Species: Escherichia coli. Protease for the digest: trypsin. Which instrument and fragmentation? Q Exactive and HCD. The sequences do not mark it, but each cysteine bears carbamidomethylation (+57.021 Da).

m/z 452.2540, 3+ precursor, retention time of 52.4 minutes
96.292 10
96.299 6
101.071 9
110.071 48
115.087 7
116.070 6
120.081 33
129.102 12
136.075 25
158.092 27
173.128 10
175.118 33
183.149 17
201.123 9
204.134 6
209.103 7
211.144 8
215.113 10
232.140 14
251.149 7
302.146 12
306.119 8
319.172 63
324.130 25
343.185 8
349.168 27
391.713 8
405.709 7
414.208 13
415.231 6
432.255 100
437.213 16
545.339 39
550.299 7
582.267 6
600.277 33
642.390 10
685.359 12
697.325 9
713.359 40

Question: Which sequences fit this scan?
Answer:
1. YLHADLPLLSGR - 99%

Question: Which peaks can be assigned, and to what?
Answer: 110.071 [imm. H], 136.075 [imm. Y], 158.092 [y1-NH3], 173.128 [internal LS-CO], 175.118 [y1], 183.149 [internal LP-CO], 201.123 [internal LS], 209.103 [internal HA], 211.144 [internal LP], 215.113 [y2-NH3], 232.140 [y2], 251.149 [internal LH], 302.146 [y3-NH3], 319.172 [y3], 324.130 [internal HAD], 405.709 [b7++], 414.208 [b3], 415.231 [y4-NH3], 432.255 [y4], 437.213 [internal LHAD], 545.339 [y5], 582.267 [b5-H2O], 600.277 [b5], 642.390 [y6], 713.359 [b6]

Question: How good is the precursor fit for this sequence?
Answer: The calculated m/z equals 452.2541; accordingly, the error equals -0.2 ppm.

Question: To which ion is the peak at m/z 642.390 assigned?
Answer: The peak at m/z 642.390 belongs to y6, i.e. the last 6 residues (PLLSGR), charge 1+.

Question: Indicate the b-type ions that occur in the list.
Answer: b3, b5, b6 and b7.

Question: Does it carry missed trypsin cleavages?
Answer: No missed sites.